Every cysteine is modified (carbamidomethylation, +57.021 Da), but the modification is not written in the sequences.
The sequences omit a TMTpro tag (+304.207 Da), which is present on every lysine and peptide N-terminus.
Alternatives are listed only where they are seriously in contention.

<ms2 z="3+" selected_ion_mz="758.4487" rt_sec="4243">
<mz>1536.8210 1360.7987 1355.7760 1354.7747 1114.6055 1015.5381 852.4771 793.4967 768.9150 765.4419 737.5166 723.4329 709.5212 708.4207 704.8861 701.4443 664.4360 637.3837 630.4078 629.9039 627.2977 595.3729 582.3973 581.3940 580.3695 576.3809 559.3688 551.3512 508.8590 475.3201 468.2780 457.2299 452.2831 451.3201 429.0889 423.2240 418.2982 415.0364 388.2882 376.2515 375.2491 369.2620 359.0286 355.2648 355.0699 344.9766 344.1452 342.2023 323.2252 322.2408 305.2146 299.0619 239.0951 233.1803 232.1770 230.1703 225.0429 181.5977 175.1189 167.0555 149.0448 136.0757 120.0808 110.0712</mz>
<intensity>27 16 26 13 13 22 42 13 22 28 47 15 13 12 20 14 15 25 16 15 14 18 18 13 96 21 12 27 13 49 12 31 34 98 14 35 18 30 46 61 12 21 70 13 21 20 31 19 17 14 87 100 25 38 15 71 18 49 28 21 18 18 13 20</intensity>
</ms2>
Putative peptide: KPPIDVYSGAGEK (0.99)
Modified residues: only the fixed ones | Molecular formula: C85[13C]21H172N18[15N]6O29 | Share of listed intensity explained: 30% | Bond coverage: 8 of 12 | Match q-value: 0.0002 | Order not shown by the fragments: P2-D5, G11-E12
Labelled peaks:
136.0757  immonium Y
305.2146  cleaved tag
369.2620  b1^2
423.2240  PPID internal
451.3201  y1
629.9039  b6^2
630.4078  b6^2 13C
637.3837  y3
708.4207  y4
709.5212  a1
737.5166  b1
765.4419  y5
768.9150  y12^2
852.4771  y6
1015.5381  y7
1114.6055  y8
1536.8210  y12

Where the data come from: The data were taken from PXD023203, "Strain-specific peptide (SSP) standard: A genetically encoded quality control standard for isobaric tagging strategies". The sample was taken from Mus musculus. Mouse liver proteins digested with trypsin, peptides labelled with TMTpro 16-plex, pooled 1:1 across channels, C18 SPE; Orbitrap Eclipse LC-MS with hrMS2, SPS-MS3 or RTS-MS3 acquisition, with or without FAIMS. Recorded for this sample: material: liver; mixed channels: liver from 8 mouse strains (129S1/SvImJ, A/J, C57BL/6J, CAST/EiJ, NOD/ShiLtJ, NZO/HlLtJ, PWK/PhJ, WSB/EiJ). Digestion of the proteins employed trypsin. Precursors were fragmented using HCD; instrument: Orbitrap Eclipse.